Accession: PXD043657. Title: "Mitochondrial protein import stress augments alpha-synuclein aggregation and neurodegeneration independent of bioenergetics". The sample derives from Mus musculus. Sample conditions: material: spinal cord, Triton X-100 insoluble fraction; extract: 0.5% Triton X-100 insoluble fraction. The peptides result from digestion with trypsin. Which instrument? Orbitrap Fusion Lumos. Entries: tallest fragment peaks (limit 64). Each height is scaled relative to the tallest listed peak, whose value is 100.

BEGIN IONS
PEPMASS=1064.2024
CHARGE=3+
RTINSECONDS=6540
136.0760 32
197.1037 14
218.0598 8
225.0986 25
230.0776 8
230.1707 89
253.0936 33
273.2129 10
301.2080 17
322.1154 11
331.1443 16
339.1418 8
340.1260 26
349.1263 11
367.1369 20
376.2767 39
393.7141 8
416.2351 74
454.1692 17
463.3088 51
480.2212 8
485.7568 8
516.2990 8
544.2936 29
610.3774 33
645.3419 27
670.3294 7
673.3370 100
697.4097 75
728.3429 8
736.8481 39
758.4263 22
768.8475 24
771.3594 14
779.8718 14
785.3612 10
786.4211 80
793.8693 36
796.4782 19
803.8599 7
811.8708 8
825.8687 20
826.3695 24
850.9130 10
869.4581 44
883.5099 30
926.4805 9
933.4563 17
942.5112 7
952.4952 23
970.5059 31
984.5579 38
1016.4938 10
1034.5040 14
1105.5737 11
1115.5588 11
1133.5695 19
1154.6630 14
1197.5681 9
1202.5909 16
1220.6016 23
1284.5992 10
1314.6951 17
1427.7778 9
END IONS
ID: (+229.16)-ADQELM(+15.99)TYSHDNIIC(+57.02)GITSVSFSK(+229.16) 0.99
Elemental formula: C132[13C]8H222N32[15N]2O46S2 | Theoretical neutral mass: 3189.5728 Da | Error: +3.9 ppm | Explained intensity: 82% | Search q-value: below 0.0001 | Neutral mass: 3189.585 Da
Annotation: y1 +K(+229.16) (376.2767), y2 +S (463.3088), y3 +F (610.3774), y4 +S (697.4097), y5 +V (796.4782), y6 +S (883.5099), y7 +T (984.5579), y9 +GI (1154.6630), y10 +C(+57.02) (1314.6951), y11 +I (1427.7778), b1 +(+229.16)-A (301.2080), b2 +D (416.2351), b3 +Q (544.2936), b4 +E (673.3370), b5 +L (786.4211), b6 +M(+15.99) (933.4563), b7 +T (1034.5040), b8 +Y (1197.5681), b9 +S (1284.5992), b11^2 +HD (768.8475), b12^2 +N (825.8687), b6-64 (869.4581), b7-64 (970.5059), b7-18 (1016.4938), b8-64 (1133.5695), b9-64 (1220.6016), a1 (273.2129), a3 (516.2990), a4 (645.3419), a5 (758.4263), int SH-28 (197.1037), int C(+57.02)G (218.0598), int SH (225.0986), int DN (230.0776), int HD (253.0936), int SHD-18 (322.1154), int IC(+57.02)G (331.1443), int SHD (340.1260), int HDN (367.1369), int SHDN (454.1692), int HDNI (480.2212), imm(Y) (136.0760), cleaved tag (230.1707), b12^2 iso1 (826.3695)